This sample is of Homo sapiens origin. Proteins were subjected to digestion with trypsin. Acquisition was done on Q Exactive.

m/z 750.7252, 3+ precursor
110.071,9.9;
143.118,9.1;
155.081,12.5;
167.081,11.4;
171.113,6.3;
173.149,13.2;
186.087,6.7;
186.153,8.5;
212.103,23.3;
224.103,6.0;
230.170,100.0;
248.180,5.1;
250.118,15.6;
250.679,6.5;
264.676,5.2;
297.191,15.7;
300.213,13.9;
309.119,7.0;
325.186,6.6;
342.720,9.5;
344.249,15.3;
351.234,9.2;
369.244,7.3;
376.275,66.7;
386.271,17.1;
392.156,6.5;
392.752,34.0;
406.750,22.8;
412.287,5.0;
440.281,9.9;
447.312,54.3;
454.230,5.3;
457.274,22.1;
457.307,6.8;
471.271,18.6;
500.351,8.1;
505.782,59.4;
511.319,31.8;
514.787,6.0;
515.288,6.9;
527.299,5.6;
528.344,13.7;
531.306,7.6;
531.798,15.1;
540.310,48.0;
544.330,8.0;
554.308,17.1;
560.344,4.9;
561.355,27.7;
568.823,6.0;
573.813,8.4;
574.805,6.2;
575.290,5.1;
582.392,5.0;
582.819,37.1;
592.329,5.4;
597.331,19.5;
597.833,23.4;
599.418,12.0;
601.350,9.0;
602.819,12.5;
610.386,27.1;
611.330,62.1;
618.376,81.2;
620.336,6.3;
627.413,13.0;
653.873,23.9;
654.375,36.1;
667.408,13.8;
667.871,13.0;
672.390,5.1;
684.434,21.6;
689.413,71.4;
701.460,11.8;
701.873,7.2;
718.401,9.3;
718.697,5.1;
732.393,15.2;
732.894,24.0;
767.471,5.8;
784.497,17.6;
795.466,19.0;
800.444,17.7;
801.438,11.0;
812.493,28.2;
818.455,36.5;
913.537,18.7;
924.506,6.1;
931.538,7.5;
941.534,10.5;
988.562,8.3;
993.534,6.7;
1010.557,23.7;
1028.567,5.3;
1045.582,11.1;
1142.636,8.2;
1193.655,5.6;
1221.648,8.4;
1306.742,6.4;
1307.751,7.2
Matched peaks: 230.17 tag ion, 618.38 y4, 689.41 y5, 376.28 y1, 611.33 b11-H3PO4++, 505.78 b8-H3PO4++, 447.31 y2, 582.82 b10-H3PO4++, 818.46 y6, 511.32 b3-NH3, 812.49 b6, 561.36 y3, 610.39 b4-NH3, 732.89 b13-H3PO4++ iso1, 1010.56 b8-H3PO4, 212.10 internal PGG, 406.75 b6++, 684.43 b5, 795.47 b6-NH3, 913.54 y7-H2O, 471.27 b7++, 800.44 y6-H2O, 784.50 a6, 386.27 b1, 554.31 b9-H3PO4++, 732.39 b13-H3PO4++, 667.41 b5-NH3, 528.34 b3, 667.87 b12-H3PO4++, 627.41 b4, 155.08 internal PG, 599.42 a4, 1045.58 y9, 941.53 b7, 440.28 b2-NH3, 342.72 b5++, 143.12 internal AV-CO, 601.35 y4-NH3, 1221.65 b11-H3PO4, 988.56 y8, 1142.64 y10, 500.35 a3, 544.33 y3-NH3, 931.54 y7, 457.31 b2, 186.09 internal GQ, 325.19 internal PGGL, 171.11 internal AV, 924.51 b7-NH3, 454.23 internal PGGLE, 264.68 b3++, 672.39 y5-NH3
Candidate peptides:
- (tmt)-RAAVGQES(ph)PGGLEAGNAK(tmt) (confidence 99%)
Calculated monoisotopic mass: 2249.1571 Da; Mass error: -1.5 ppm; Share of listed intensity explained: 68%; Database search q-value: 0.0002; Protein's organism: Homo sapiens